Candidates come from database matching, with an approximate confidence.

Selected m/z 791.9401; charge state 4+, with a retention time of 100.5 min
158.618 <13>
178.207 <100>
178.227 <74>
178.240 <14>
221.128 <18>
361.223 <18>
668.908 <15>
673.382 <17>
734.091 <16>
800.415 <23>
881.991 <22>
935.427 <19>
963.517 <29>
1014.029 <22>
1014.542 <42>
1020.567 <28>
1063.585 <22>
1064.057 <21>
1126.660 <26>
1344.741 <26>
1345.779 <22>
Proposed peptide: KLTPELTPFVLFTGFEPVQVQQYIK[GG]K [low, 45%]; alternatively KLTPELTPFVLFTGFEPVQVQQYIKK[GG] [very low, 10%]
Assignments (best match): 1020.567 is y(7) | 1344.741 is y(10) | 963.517 is y(15)++ | 1126.660 is b(10)

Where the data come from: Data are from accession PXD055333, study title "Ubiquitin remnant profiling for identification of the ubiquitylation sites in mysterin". Material from Homo sapiens was analysed. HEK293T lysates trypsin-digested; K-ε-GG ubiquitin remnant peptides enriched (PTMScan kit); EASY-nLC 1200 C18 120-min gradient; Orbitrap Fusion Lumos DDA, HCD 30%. Proteolytic enzyme: trypsin. Note that the data were acquired on Orbitrap Fusion Lumos with HCD fragmentation.